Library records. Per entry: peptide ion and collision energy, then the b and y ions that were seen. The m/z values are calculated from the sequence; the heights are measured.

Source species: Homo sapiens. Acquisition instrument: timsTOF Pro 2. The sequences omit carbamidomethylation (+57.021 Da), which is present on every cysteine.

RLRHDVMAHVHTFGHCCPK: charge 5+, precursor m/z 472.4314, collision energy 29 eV
1. 202.602:0.270 [y3^2]
2. 244.166:0.314 [y2]
3. 270.192:0.347 [b2]
4. 339.693:0.501 [b5^2]
5. 351.147:0.066 [y5^2]
6. 389.228:0.496 [b6^2]
7. 404.196:0.620 [y3]
8. 426.294:0.314 [b3]
9. 454.748:0.477 [b7^2]
10. 490.266:0.292 [b8^2]
11. 503.715:0.314 [y8^2]
12. 558.796:1.000 [b9^2]
13. 564.227:0.292 [y4]
14. 572.245:0.253 [y9^2]
15. 608.330:0.234 [b10^2]
16. 676.859:0.248 [b11^2]
17. 678.379:0.220 [b5]
18. 701.286:0.223 [y5]
19. 758.307:0.557 [y6]
20. 829.428:0.333 [b14^2]
21. 905.376:0.135 [y7]
22. 908.488:0.162 [b7]
23. 979.525:0.198 [b8]
24. 1006.423:0.130 [y8]
25. 1215.653:0.251 [b10]

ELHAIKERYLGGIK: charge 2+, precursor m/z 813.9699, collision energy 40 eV
1. 380.193:0.833 [b3]
2. 451.230:1.000 [b4]
3. 806.488:0.604 [y7]
4. 1063.626:0.708 [y9]
5. 1176.710:0.844 [y10]

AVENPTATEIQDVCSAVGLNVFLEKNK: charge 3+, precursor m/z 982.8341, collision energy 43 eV
1. 261.156:0.088 [y2]
2. 300.155:0.648 [b3]
3. 389.251:0.359 [y3]
4. 414.198:1.000 [b4]
5. 439.261:0.292 [y7^2]
6. 518.293:0.158 [y4]
7. 552.824:0.584 [y9^2]
8. 581.335:0.373 [y10^2]
9. 612.299:0.320 [b6]
10. 630.869:0.334 [y11^2]
11. 631.377:0.419 [y5]
12. 666.388:0.394 [y12^2]
13. 683.336:0.338 [b7]
14. 709.904:0.366 [y13^2]
15. 778.446:0.271 [y6]
16. 784.384:0.074 [b8]
17. 896.967:0.451 [y16^2]
18. 913.426:0.250 [b9]
19. 960.996:0.310 [y17^2]
20. 991.557:0.349 [y8]
21. 1017.538:0.951 [y18^2]
22. 1026.510:0.338 [b10]
23. 1082.059:0.398 [y19^2]
24. 1104.641:0.197 [y9]
25. 1132.583:0.440 [y20^2]
26. 1154.569:0.521 [b11]
27. 1161.663:0.401 [y10]
28. 1168.102:0.472 [y21^2]
29. 1218.626:0.190 [y22^2]
30. 1267.152:0.535 [y23^2]
31. 1269.596:0.232 [b12]
32. 1324.173:0.412 [y24^2]
33. 1388.695:0.250 [y25^2]
34. 1418.800:0.092 [y13]

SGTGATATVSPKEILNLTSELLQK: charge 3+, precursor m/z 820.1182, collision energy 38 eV
1. 246.108:0.601 [b3]
2. 303.130:0.549 [b4]
3. 374.167:0.497 [b5]
4. 475.215:0.439 [b6]
5. 523.298:0.688 [y9^2]
6. 546.252:0.347 [b7]
7. 630.382:0.295 [y5]
8. 647.299:0.173 [b8]
9. 650.841:0.393 [b14^2]
10. 717.414:0.515 [y6]
11. 746.368:0.393 [b9]
12. 764.404:0.699 [b16^2]
13. 813.477:0.613 [y14^2]
14. 818.462:0.283 [y7]
15. 820.946:0.491 [b17^2]
16. 833.400:0.439 [b10]
17. 856.993:0.243 [y15^2]
18. 871.470:0.827 [b18^2]
19. 906.527:0.468 [y16^2]
20. 914.986:0.087 [b19^2]
21. 931.546:0.283 [y8]
22. 957.051:0.202 [y17^2]
23. 992.570:0.584 [y18^2]
24. 1036.050:0.416 [b21^2]
25. 1043.094:0.497 [y19^2]
26. 1045.589:0.335 [y9]
27. 1058.548:0.491 [b12]
28. 1078.612:0.515 [y20^2]
29. 1092.592:0.491 [b22^2]
30. 1107.123:1.000 [y21^2]
31. 1157.647:0.064 [y22^2]
32. 1158.673:0.434 [y10]
33. 1271.757:0.243 [y11]
34. 1300.674:0.376 [b14]
35. 1400.800:0.422 [y12]
36. 1413.758:0.266 [b15]
37. 1528.895:0.462 [y13]

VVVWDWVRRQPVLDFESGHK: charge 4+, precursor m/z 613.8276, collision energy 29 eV
1. 352.672:0.769 [y6^2]
2. 428.225:0.451 [y4]
3. 557.268:1.000 [y5]
4. 704.336:0.491 [y6]
5. 785.398:0.607 [b6]
6. 874.983:0.855 [b14^2]
7. 948.518:0.462 [b15^2]

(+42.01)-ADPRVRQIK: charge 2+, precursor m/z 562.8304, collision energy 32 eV
1. 260.197:0.579 [y2]
2. 388.255:0.927 [y3]
3. 482.236:0.528 [b4]
4. 544.357:0.567 [y4]
5. 581.304:0.348 [b5]
6. 643.425:1.000 [y5]
7. 737.405:0.562 [b6]
8. 799.526:0.489 [y6]
9. 896.579:0.433 [y7]
10. 978.548:0.461 [b8]